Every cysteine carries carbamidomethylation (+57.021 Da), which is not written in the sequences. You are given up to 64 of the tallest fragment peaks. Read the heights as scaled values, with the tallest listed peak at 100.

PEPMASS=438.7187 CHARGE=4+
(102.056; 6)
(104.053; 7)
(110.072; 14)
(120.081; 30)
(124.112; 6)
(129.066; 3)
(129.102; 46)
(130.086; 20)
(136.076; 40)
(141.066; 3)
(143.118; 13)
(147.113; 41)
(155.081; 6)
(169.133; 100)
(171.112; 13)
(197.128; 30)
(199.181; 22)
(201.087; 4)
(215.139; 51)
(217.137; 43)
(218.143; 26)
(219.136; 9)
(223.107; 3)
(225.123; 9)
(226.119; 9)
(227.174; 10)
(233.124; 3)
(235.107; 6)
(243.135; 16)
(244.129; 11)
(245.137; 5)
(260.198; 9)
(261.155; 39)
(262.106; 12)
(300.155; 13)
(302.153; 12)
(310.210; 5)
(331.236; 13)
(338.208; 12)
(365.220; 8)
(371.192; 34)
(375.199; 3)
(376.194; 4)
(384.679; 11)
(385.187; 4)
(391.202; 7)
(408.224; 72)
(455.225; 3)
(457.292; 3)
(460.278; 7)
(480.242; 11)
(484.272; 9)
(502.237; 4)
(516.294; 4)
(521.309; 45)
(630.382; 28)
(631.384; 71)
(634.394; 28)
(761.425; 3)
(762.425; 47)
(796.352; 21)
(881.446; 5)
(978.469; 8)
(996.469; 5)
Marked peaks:
- 147.113: y1 +K
- 365.220: y3 +FA
- 480.242: y4 +D
- 155.081: b2 +PG
- 302.153: b3 +F
- 796.352: b7
- 455.225: b8 2+ +I
- 996.469: b9 +S
- 129.102: y1-H2O
- 130.086: y1-NH3
- 978.469: b9-H2O
- 110.072: H immonium
- 120.081: F immonium
- 136.076: Y immonium
Possible identities:
  PGFYHGHISYLDFAK: strong
Mods: none; Molecular formula: C85H114N20O21; Calculated mass: 1750.8467 Da; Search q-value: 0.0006; Source protein: Heparan sulfate 2-O-sulfotransferase 1 (Hs2st1, G3V7N0); Position in protein: 136-150; Protein's organism: Rattus norvegicus; Neutral mass: 1750.846 Da; Order not shown by the fragments: P1-G2, Y4-H7, Y10-L11, F13-A14

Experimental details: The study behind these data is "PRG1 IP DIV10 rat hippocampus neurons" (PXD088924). organism=Rattus norvegicus. Conditions of this sample: material: primary hippocampal neurons, immunoprecipitate; time: 10 days in vitro. The protease here was trypsin. The mass spectrometer was Q Exactive HF-X. The peak lists were processed by MaxQuant, which moves fragments of known charge to their 1+ m/z.